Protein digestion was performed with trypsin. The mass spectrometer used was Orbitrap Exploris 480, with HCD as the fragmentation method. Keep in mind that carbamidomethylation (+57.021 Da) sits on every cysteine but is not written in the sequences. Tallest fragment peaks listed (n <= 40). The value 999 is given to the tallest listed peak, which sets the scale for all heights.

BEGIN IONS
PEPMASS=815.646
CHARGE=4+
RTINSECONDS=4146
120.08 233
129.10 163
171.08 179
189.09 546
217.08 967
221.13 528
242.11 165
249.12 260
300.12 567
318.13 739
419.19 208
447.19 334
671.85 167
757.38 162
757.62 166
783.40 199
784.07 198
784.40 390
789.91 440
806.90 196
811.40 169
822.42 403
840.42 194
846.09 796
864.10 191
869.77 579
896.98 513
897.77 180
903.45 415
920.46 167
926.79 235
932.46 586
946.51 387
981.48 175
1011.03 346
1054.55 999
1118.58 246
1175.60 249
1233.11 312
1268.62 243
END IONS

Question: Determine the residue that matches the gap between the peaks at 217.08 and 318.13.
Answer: Subtraction gives 101.05, which matches the residue mass of threonine (T) (101.05).

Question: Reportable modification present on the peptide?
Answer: No.

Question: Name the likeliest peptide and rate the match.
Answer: SETFSTAADNQSEVTIHVLQGERPMAAQNK
Reliability: 99%

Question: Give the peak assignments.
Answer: immonium F 120.08; y1-H2O 129.10; a2 189.09; b2 217.08; int. TF-CO 221.13; int. TF 249.12; b3-H2O 300.12; b3 318.13; b4-H2O 447.19; y12²⁺ 671.85; y21³⁺ 784.07; y21³⁺ M+1 784.40; y14²⁺ 789.91; precursor-NH3⁴⁺ 811.40; y22³⁺ 822.42; y23³⁺ 846.09; y24³⁺ 869.77; y16²⁺ 896.98; y25³⁺ 903.45; y26³⁺ 932.46; y17²⁺ 946.51; y27³⁺ 981.48; y18²⁺ 1011.03; y19²⁺ 1054.55; y20²⁺ 1118.58; y21²⁺ 1175.60; y22²⁺ 1233.11; y23²⁺ 1268.62

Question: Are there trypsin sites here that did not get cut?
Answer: None present.

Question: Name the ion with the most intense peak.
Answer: The peak at m/z 1054.55 belongs to y19²⁺, i.e. the last 19 residues (SEVTIHVLQGERPMAAQNK), charge 2+.

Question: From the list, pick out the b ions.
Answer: b2 and b3.

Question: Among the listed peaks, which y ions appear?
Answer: y12, y14, y16, y17, y18, y19, y20, y21, y22, y23, y24, y25, y26 and y27.